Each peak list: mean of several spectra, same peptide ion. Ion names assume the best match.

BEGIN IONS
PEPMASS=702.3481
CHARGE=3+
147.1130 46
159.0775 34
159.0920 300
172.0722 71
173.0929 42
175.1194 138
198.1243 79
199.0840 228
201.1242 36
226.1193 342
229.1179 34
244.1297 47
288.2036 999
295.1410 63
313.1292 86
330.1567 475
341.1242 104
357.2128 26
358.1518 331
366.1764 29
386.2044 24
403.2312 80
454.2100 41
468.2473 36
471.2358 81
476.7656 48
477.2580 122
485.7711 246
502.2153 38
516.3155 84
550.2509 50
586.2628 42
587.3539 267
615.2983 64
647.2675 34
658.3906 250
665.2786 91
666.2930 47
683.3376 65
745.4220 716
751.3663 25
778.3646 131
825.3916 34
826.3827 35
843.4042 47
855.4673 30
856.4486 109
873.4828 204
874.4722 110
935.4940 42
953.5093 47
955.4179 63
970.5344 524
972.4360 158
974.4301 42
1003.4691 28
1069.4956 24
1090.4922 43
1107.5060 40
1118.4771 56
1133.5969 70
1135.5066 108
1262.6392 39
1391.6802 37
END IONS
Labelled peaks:
ion	m/z
y1 +R	175.1194
y2 +L	288.2036
y3 +D	403.2312
y4 +I	516.3155
y5 +A	587.3539
y6 +A	658.3906
y7 +S	745.4220
y8 +Q	873.4828
y9 +P	970.5344
y9²⁺	485.7711
y10 +Y	1133.5969
y11 +E	1262.6392
y12 +E	1391.6802
b1 +[+57.0215]-N	172.0722
b2 +W	358.1518
b3 +I	471.2358
b4 +D	586.2628
b6 +KE	843.4042
b7 +E	972.4360
b8 +Y	1135.5066
y3-NH3	386.2044
y8-H2O	855.4673
y8-NH3	856.4486
y9-NH3	953.5093
y9-H2O²⁺	476.7656
y9-NH3²⁺	477.2580
b2-NH3	341.1242
b3-NH3	454.2100
b6-H2O	825.3916
b6-NH3	826.3827
b7-NH3	955.4179
b8-NH3	1118.4771
a2	330.1567
a8	1107.5060
int SA	159.0775
int PQ-CO	198.1243
int ID-CO	201.1242
int PQ	226.1193
int ID	229.1179
int DK	244.1297
int IDK	357.2128
int DKEE	502.2153
int KEEY	550.2509
immonium W	159.0920
y8 13C	874.4722
ID: [+57.0215]-NWIDKEEYPQSAAIDLR
Confidence: very high
PTMs: carbamidomethylation on the N-terminus
Bond coverage: 16 of 16
Order taken from the database: none

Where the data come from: The sample comes from Escherichia coli. The method of fragmentation was HCD.